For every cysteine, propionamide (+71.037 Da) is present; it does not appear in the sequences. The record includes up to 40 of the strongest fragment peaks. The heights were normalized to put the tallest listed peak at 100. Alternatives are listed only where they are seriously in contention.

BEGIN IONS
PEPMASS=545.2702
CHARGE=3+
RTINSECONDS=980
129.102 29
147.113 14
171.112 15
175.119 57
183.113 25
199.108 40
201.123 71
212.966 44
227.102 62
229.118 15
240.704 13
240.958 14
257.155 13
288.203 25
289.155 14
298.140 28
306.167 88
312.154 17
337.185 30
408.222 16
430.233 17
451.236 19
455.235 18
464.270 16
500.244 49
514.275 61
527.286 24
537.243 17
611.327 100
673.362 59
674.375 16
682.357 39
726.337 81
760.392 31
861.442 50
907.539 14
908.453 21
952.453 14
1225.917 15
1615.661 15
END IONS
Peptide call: KAGAGDPEPEAPPGQGR (prob. 90%)
Modified residues: none; Molecular formula: C68H108N22O25; Theoretical neutral mass: 1632.7856 Da; Mass error: +1.9 ppm; Matched intensity: 51%; Backbone bonds with an ion: 6 of 16; Source protein: Lipase maturation factor 1 (LMF1, Q0P5C0); Species: Bos taurus; Observed mass: 1632.789 Da
Fragment ions:
ion	m/z
y1 +R	175.119
y5	514.275
y6 +P	611.327
y6^2+	306.167
y7 +A	682.357
y9 +PE	908.453
b6	500.244
b8 +PE	726.337
b10 +PE	952.453
b2-17	183.113
PE-28 internal	199.108
PE internal	227.102
PEA internal	298.140

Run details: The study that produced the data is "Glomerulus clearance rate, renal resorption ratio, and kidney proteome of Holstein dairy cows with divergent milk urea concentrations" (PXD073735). Sampled organism(s): Bos taurus. Experimental condition: strain: German Holstein; material: kidney cortex and medulla; medium: total mixed ration, 15% crude protein. The sample was digested using trypsin. Instrument for these spectra: Q Exactive HF.